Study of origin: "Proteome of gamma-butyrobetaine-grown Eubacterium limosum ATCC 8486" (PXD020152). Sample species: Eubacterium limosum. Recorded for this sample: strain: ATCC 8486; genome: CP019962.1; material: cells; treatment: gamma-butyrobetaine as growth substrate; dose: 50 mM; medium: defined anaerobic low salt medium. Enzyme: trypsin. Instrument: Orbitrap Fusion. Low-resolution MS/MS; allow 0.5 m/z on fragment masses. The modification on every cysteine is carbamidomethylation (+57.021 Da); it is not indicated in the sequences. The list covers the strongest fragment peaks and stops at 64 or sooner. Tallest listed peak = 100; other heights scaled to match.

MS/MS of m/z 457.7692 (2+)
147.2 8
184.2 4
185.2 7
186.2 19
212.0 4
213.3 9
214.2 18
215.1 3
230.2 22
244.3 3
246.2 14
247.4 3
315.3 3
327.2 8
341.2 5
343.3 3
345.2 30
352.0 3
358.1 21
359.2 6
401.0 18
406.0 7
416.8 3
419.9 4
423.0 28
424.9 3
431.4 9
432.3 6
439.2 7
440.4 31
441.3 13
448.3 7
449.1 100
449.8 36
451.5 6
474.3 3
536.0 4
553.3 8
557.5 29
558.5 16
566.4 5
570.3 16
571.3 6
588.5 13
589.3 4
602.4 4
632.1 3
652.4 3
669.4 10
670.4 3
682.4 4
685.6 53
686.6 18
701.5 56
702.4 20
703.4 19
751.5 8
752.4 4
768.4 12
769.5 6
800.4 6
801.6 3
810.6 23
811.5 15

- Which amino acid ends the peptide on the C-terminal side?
  Lysine, symbol K.

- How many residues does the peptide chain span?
  8 amino acid residues.

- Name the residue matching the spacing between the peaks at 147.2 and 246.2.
  Observed 99.0, residue mass 99.1, matched to valine (V).

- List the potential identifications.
  NDQVIVVK
Certainty: almost certain

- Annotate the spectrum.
  y1: 147.2
b2-H2O: 212.0
b2: 230.2
y2: 246.2
b3-NH3: 341.2
y6++: 343.3
y3: 345.2
b3: 358.1
b3 13C: 359.2
y7++: 401.0
b4-H2O: 439.2
precursor-H2O++: 449.1
b5-NH3: 553.3
y5: 557.5
b5: 570.3
b5 13C: 571.3
b6-NH3: 652.4
b6: 669.4
b6 13C: 670.4
y6: 685.6
y6 13C: 686.6
b7-NH3: 751.5
b7-NH3 13C: 752.4
b7: 768.4
b7 13C: 769.5